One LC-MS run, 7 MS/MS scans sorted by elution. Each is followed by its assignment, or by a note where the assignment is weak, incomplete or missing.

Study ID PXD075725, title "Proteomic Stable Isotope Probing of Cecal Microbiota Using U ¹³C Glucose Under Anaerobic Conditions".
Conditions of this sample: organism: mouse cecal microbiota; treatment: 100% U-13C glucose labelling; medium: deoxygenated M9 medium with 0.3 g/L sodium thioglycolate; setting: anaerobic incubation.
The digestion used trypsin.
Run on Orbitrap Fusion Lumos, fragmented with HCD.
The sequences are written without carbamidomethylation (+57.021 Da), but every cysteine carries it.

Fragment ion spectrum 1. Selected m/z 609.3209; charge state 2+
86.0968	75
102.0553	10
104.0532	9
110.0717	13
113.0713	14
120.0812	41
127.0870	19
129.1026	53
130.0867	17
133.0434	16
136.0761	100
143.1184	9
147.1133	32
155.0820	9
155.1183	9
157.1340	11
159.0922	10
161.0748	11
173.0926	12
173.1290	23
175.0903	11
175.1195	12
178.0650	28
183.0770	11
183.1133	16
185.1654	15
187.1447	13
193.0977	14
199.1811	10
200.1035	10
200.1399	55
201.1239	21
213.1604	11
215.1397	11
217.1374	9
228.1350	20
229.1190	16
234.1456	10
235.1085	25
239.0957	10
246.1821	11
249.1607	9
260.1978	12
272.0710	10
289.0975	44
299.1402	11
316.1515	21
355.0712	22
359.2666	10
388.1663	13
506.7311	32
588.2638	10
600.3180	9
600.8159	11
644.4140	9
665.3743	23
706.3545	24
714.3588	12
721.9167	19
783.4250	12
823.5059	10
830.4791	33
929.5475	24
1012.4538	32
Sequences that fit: {"CQVGEWVLVK": 0.99}
Monoisotopic mass: 1216.6274 Da | Intensity explained: 31% | Precursor neutral mass: 1216.627 Da
Annotated peaks:
86.0968	75	imm(L/I)
102.0553	10	imm(E)
104.0532	9	none
110.0717	13	none
113.0713	14	none
120.0812	41	none
127.0870	19	none
129.1026	53	y1-H2O
130.0867	17	y1-NH3
133.0434	16	a1
136.0761	100	none
143.1184	9	none
147.1133	32	y1
155.0820	9	none
155.1183	9	none
157.1340	11	none
159.0922	10	imm(W)
161.0748	11	none
173.0926	12	none
173.1290	23	none
175.0903	11	none
175.1195	12	none
178.0650	28	none
183.0770	11	none
183.1133	16	none
185.1654	15	none
187.1447	13	none
193.0977	14	none
199.1811	10	none
200.1035	10	none
200.1399	55	none
201.1239	21	none
213.1604	11	none
215.1397	11	none
217.1374	9	none
228.1350	20	none
229.1190	16	none
234.1456	10	none
235.1085	25	none
239.0957	10	none
246.1821	11	y2
249.1607	9	none
260.1978	12	none
272.0710	10	b2-NH3
289.0975	44	b2
299.1402	11	none
316.1515	21	none
355.0712	22	none
359.2666	10	y3
388.1663	13	b3
506.7311	32	none
588.2638	10	none
600.3180	9	precursor-H2O++
600.8159	11	precursor-NH3++
644.4140	9	y5
665.3743	23	none
706.3545	24	none
714.3588	12	none
721.9167	19	none
783.4250	12	none
823.5059	10	none
830.4791	33	y7
929.5475	24	y8
1012.4538	32	none

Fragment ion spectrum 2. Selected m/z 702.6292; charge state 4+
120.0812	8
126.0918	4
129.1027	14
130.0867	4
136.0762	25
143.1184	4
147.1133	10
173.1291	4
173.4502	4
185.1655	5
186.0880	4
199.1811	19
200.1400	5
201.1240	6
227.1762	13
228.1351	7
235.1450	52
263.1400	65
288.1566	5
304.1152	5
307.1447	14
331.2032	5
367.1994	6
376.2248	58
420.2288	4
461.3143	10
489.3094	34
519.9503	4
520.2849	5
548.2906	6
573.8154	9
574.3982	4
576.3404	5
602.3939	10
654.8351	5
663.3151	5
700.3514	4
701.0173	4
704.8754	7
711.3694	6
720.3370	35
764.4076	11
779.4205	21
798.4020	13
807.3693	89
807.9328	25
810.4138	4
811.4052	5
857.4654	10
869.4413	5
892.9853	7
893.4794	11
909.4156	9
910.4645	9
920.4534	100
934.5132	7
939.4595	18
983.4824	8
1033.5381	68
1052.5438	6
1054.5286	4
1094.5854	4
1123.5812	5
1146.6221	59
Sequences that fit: {"EKPQQAEVIAVGPGGVVDGKEITMQVK": 0.55, "EKPQQAEVIAVGPGGVVDGKEVVM[+15.9949]QVK": 0.35}
Precursor neutral mass: 2806.488 Da
Annotated peaks, taking the likeliest candidate:
120.0812	8	none
126.0918	4	none
129.1027	14	y1-H2O
130.0867	4	y1-NH3
136.0762	25	none
143.1184	4	none
147.1133	10	y1
173.1291	4	none
173.4502	4	none
185.1655	5	none
186.0880	4	none
199.1811	19	none
200.1400	5	none
201.1240	6	none
227.1762	13	none
228.1351	7	none
235.1450	52	none
263.1400	65	none
288.1566	5	none
304.1152	5	none
307.1447	14	none
331.2032	5	none
367.1994	6	none
376.2248	58	none
420.2288	4	none
461.3143	10	none
489.3094	34	none
519.9503	4	y15+++
520.2849	5	y15+++ iso1
548.2906	6	none
573.8154	9	none
574.3982	4	none
576.3404	5	none
602.3939	10	none
654.8351	5	none
663.3151	5	none
700.3514	4	none
701.0173	4	none
704.8754	7	none
711.3694	6	none
720.3370	35	none
764.4076	11	none
779.4205	21	y15++
798.4020	13	none
807.3693	89	none
807.9328	25	y16++
810.4138	4	none
811.4052	5	none
857.4654	10	y17++
869.4413	5	none
892.9853	7	y18++
893.4794	11	y18++ iso1
909.4156	9	none
910.4645	9	b8
920.4534	100	none
934.5132	7	none
939.4595	18	none
983.4824	8	none
1033.5381	68	none
1052.5438	6	none
1054.5286	4	none
1094.5854	4	b10
1123.5812	5	none
1146.6221	59	none

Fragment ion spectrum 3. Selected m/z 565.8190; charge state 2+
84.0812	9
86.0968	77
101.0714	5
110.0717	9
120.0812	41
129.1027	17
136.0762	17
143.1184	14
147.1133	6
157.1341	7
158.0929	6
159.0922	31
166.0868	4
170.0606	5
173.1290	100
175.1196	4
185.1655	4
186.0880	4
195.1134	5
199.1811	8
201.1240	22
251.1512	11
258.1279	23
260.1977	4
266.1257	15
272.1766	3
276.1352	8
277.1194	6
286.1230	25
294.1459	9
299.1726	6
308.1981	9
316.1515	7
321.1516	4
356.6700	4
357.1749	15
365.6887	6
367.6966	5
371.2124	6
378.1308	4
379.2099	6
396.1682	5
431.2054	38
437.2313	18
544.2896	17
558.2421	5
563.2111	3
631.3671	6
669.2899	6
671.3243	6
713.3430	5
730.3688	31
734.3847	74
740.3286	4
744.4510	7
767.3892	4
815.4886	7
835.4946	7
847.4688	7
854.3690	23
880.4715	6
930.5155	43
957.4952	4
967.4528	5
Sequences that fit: {"TVDALEELLK": 0.99}
Monoisotopic mass: 1129.6231 Da | Intensity explained: 34% | Precursor neutral mass: 1129.623 Da
Annotated peaks:
84.0812	9	imm(K-NH3)
86.0968	77	imm(L/I)
101.0714	5	none
110.0717	9	none
120.0812	41	none
129.1027	17	y1-H2O
136.0762	17	none
143.1184	14	none
147.1133	6	y1
157.1341	7	none
158.0929	6	none
159.0922	31	none
166.0868	4	none
170.0606	5	none
173.1290	100	a2
175.1196	4	none
185.1655	4	none
186.0880	4	none
195.1134	5	none
199.1811	8	none
201.1240	22	b2
251.1512	11	none
258.1279	23	none
260.1977	4	y2
266.1257	15	none
272.1766	3	none
276.1352	8	none
277.1194	6	none
286.1230	25	none
294.1459	9	none
299.1726	6	none
308.1981	9	none
316.1515	7	b3
321.1516	4	none
356.6700	4	none
357.1749	15	none
365.6887	6	none
367.6966	5	none
371.2124	6	none
378.1308	4	none
379.2099	6	none
396.1682	5	none
431.2054	38	none
437.2313	18	none
544.2896	17	none
558.2421	5	none
563.2111	3	none
631.3671	6	y5
669.2899	6	none
671.3243	6	none
713.3430	5	none
730.3688	31	none
734.3847	74	none
740.3286	4	none
744.4510	7	y6
767.3892	4	none
815.4886	7	y7
835.4946	7	none
847.4688	7	none
854.3690	23	none
880.4715	6	none
930.5155	43	y8
957.4952	4	none
967.4528	5	none

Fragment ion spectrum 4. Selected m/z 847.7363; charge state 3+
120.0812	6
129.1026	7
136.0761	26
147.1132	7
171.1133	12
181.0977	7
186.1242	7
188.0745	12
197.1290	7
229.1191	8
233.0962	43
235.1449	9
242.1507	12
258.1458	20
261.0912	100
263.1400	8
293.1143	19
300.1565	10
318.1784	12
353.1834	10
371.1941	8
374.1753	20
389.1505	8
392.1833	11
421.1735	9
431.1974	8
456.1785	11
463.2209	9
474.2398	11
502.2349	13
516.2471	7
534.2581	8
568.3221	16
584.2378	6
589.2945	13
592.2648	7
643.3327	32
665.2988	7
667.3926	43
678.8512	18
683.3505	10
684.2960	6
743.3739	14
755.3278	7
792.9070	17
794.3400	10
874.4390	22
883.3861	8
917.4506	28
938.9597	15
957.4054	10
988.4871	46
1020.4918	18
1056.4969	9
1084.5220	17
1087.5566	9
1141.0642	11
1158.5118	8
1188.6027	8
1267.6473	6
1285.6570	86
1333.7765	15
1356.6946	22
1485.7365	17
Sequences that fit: {"MELGAYEYVEAPTVAAYDHLGNK": 0.99}
Monoisotopic mass: 2540.1893 Da | Intensity explained: 79% | Precursor neutral mass: 2540.187 Da
Annotated peaks:
120.0812	6	none
129.1026	7	y1-H2O
136.0761	26	imm(Y)
147.1132	7	y1
171.1133	12	internal LG
181.0977	7	none
186.1242	7	none
188.0745	12	none
197.1290	7	none
229.1191	8	internal VE
233.0962	43	a2
235.1449	9	internal YV-CO
242.1507	12	internal LGA
258.1458	20	none
261.0912	100	b2
263.1400	8	internal YV
293.1143	19	internal YE
300.1565	10	internal ELG
318.1784	12	y3
353.1834	10	none
371.1941	8	internal ELGA
374.1753	20	b3
389.1505	8	none
392.1833	11	internal EYV
421.1735	9	internal GAYE
431.1974	8	b4
456.1785	11	internal YEY
463.2209	9	internal YVEA
474.2398	11	a5
502.2349	13	b5
516.2471	7	none
534.2581	8	none
568.3221	16	y5
584.2378	6	none
589.2945	13	none
592.2648	7	none
643.3327	32	y12++
665.2988	7	b6
667.3926	43	none
678.8512	18	y13++
683.3505	10	y6
684.2960	6	none
743.3739	14	y14++
755.3278	7	none
792.9070	17	y15++
794.3400	10	b7
874.4390	22	y16++
883.3861	8	none
917.4506	28	y8
938.9597	15	y17++
957.4054	10	b8
988.4871	46	y9
1020.4918	18	y18++
1056.4969	9	none
1084.5220	17	y20++
1087.5566	9	y10
1141.0642	11	y21++
1158.5118	8	none
1188.6027	8	y11
1267.6473	6	y12-H2O
1285.6570	86	y12
1333.7765	15	none
1356.6946	22	y13
1485.7365	17	y14

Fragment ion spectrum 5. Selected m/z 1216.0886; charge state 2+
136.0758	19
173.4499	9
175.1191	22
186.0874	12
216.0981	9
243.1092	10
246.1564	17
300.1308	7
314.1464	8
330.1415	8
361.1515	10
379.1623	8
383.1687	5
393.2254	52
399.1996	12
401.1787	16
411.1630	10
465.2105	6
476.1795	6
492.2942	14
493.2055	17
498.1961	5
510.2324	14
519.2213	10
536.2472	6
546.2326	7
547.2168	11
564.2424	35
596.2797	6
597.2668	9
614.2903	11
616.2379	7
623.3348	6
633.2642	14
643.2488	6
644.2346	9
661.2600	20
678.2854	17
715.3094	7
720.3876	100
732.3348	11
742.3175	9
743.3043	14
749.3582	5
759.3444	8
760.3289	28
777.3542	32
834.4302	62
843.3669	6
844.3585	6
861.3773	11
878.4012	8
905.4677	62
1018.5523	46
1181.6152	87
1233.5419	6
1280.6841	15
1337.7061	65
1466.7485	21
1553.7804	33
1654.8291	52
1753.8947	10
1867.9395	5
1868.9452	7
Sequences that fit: {"YSQNANVTSEGVYLANPMVFAR": 0.99}
Monoisotopic mass: 2430.1638 Da | Intensity explained: 86% | Precursor neutral mass: 2430.163 Da
Annotated peaks:
136.0758	19	imm(Y)
173.4499	9	none
175.1191	22	y1
186.0874	12	internal NA
216.0981	9	internal SQ
243.1092	10	internal QN
246.1564	17	y2
300.1308	7	internal NAN
314.1464	8	internal QNA
330.1415	8	internal SQN
361.1515	10	b3-H2O
379.1623	8	b3
383.1687	5	none
393.2254	52	y3
399.1996	12	internal NANV
401.1787	16	internal SQNA
411.1630	10	none
465.2105	6	a4
476.1795	6	b4-NH3
492.2942	14	y4
493.2055	17	b4
498.1961	5	none
510.2324	14	none
519.2213	10	none
536.2472	6	a5
546.2326	7	b5-H2O
547.2168	11	b5-NH3
564.2424	35	b5
596.2797	6	none
597.2668	9	none
614.2903	11	none
616.2379	7	none
623.3348	6	y5
633.2642	14	none
643.2488	6	none
644.2346	9	none
661.2600	20	b6-NH3
678.2854	17	b6
715.3094	7	none
720.3876	100	y6
732.3348	11	none
742.3175	9	none
743.3043	14	none
749.3582	5	a7
759.3444	8	b7-H2O
760.3289	28	b7-NH3
777.3542	32	b7
834.4302	62	y7
843.3669	6	none
844.3585	6	none
861.3773	11	b8-NH3
878.4012	8	b8
905.4677	62	y8
1018.5523	46	y9
1181.6152	87	y10
1233.5419	6	b12-NH3
1280.6841	15	y11
1337.7061	65	y12
1466.7485	21	y13
1553.7804	33	y14
1654.8291	52	y15
1753.8947	10	y16
1867.9395	5	y17
1868.9452	7	y17 iso1

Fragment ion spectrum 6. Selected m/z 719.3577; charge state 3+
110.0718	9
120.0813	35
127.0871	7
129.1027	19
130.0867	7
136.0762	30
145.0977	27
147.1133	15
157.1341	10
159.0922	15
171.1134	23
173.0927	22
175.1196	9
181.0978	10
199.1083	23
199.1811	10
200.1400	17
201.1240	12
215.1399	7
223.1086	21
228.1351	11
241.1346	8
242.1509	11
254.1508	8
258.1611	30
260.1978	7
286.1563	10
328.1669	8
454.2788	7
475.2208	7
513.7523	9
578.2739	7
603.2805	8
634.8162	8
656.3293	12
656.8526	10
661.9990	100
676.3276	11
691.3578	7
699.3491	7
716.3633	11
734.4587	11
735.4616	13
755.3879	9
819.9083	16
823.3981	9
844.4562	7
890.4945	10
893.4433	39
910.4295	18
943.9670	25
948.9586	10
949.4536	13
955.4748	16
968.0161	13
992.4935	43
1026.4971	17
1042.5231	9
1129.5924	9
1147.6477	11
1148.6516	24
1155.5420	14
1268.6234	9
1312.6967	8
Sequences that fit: {"ATPTFEQLLEAGCHFGHLK": 0.99}
Monoisotopic mass: 2155.0521 Da | Intensity explained: 50% | Precursor neutral mass: 2155.051 Da
Annotated peaks:
110.0718	9	imm(H)
120.0813	35	imm(F)
127.0871	7	none
129.1027	19	y1-H2O
130.0867	7	y1-NH3
136.0762	30	none
145.0977	27	a2
147.1133	15	y1
157.1341	10	none
159.0922	15	none
171.1134	23	none
173.0927	22	b2
175.1196	9	none
181.0978	10	none
199.1083	23	none
199.1811	10	none
200.1400	17	none
201.1240	12	none
215.1399	7	none
223.1086	21	none
228.1351	11	none
241.1346	8	none
242.1509	11	a3
254.1508	8	none
258.1611	30	none
260.1978	7	y2
286.1563	10	none
328.1669	8	none
454.2788	7	y4
475.2208	7	internal PTFE
513.7523	9	y9++
578.2739	7	y10++
603.2805	8	internal PTFEQ
634.8162	8	y11++
656.3293	12	none
656.8526	10	none
661.9990	100	y17+++
676.3276	11	none
691.3578	7	y12++
699.3491	7	none
716.3633	11	internal PTFEQL
734.4587	11	none
735.4616	13	none
755.3879	9	y13++
819.9083	16	y14++
823.3981	9	none
844.4562	7	none
890.4945	10	none
893.4433	39	y15++
910.4295	18	none
943.9670	25	y16++
948.9586	10	none
949.4536	13	none
955.4748	16	none
968.0161	13	none
992.4935	43	y17++
1026.4971	17	y9
1042.5231	9	none
1129.5924	9	none
1147.6477	11	none
1148.6516	24	none
1155.5420	14	y10
1268.6234	9	y11
1312.6967	8	none
Probable second peptide in the scan: KVNEPYLVDALSFTEAEAR, 3+, precursor 718.04. Ions: y1 175.12, y6 676.33, y7 823.40, b7 844.46, y8 910.43, b10 1129.59

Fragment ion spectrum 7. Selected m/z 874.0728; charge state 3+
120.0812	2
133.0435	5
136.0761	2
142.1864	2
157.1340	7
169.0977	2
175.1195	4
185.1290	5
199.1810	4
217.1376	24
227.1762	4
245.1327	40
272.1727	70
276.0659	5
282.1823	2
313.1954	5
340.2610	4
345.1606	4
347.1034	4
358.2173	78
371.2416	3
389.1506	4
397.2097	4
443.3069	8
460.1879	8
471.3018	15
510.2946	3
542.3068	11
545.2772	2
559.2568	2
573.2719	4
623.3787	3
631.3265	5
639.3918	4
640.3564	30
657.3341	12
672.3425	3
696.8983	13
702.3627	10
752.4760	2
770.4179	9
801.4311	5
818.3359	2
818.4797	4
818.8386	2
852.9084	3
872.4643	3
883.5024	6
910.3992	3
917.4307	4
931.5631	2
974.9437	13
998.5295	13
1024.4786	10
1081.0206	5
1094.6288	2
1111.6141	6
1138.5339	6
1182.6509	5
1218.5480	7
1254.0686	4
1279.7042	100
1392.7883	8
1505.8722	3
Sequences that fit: {"IACDLVDEGM[+15.9949]RTP[+15.9949]EEAVAMIDPR": 0.99}
Monoisotopic mass: 2619.1979 Da | Intensity explained: 31% | Precursor neutral mass: 2619.197 Da
Annotated peaks:
120.0812	2	none
133.0435	5	imm(C(cam))
136.0761	2	none
142.1864	2	none
157.1340	7	a2
169.0977	2	none
175.1195	4	y1
185.1290	5	b2
199.1810	4	none
217.1376	24	none
227.1762	4	none
245.1327	40	none
272.1727	70	y2
276.0659	5	none
282.1823	2	none
313.1954	5	none
340.2610	4	none
345.1606	4	b3
347.1034	4	internal ACD
358.2173	78	none
371.2416	3	none
389.1506	4	internal CDL
397.2097	4	none
443.3069	8	none
460.1879	8	b4
471.3018	15	none
510.2946	3	none
542.3068	11	none
545.2772	2	a5
559.2568	2	none
573.2719	4	b5
623.3787	3	none
631.3265	5	y5
639.3918	4	none
640.3564	30	none
657.3341	12	none
672.3425	3	b6
696.8983	13	none
702.3627	10	y6
752.4760	2	none
770.4179	9	none
801.4311	5	y7
818.3359	2	none
818.4797	4	none
818.8386	2	none
852.9084	3	y15++
872.4643	3	y8
883.5024	6	none
910.3992	3	b16++
917.4307	4	y16++
931.5631	2	none
974.9437	13	y17++
998.5295	13	none
1024.4786	10	y18++
1081.0206	5	y19++
1094.6288	2	none
1111.6141	6	none
1138.5339	6	y20++
1182.6509	5	none
1218.5480	7	y21++
1254.0686	4	y22++
1279.7042	100	none
1392.7883	8	none
1505.8722	3	none
Probable second peptide in the scan: MIILPAIDILNGNPVR, 2+, precursor 875.01. Ions: b2 245.13, b3 358.22, y3 371.24, b4 471.30, y5 542.31, b6 639.39, b7 752.48